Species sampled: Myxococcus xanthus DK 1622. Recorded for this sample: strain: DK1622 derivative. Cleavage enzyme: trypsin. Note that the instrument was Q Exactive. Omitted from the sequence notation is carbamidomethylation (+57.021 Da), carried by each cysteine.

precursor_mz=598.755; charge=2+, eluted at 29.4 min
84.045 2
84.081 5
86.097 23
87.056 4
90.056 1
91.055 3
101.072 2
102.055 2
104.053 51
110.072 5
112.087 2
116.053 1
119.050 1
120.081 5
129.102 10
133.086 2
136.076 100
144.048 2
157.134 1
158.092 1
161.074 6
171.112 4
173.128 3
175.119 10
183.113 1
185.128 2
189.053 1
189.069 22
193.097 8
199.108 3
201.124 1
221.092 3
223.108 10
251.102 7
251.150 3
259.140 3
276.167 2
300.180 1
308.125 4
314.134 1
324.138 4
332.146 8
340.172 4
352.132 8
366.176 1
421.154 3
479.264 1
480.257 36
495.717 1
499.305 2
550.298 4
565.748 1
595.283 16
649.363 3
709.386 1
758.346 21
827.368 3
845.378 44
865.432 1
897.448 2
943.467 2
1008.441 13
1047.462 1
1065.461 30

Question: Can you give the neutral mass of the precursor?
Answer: In daltons, 1195.495, from (m/z − 1.00728) × 2.

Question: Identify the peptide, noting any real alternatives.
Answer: MGYSYDGFTR 99%

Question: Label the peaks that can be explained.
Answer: M immonium = 104.053 | R-17 immonium = 112.087 | F immonium = 120.081 | Y immonium = 136.076 | y1-17 = 158.092 | a2 = 161.074 | y1 = 175.119 | b2 = 189.069 | internal GY-28 = 193.097 | internal GY = 221.092 | internal YS-28 = 223.108 | internal YS = 251.102 | y2-17 = 259.140 | y2 = 276.167 | internal GYS = 308.125 | a3 = 324.138 | b3 = 352.132 | b4-18 = 421.154 | y4 = 480.257 | y8-18^2 = 495.717 | y5 = 595.283 | y6 = 758.346 | y7-18 = 827.368 | y7 = 845.378 | y8 = 1008.441 | y9-18 = 1047.462 | y9 = 1065.461

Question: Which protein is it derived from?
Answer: PorV/PorQ family protein (MXAN_1424, Q1DCE2), residues 230 to 239.

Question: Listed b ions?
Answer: b2 and b3.

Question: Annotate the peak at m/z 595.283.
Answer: Assignment for m/z 595.283: y5, i.e. the last 5 residues (DGFTR), charge 1+.

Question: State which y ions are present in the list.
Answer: y1, y2, y4, y5, y6, y7, y8 and y9.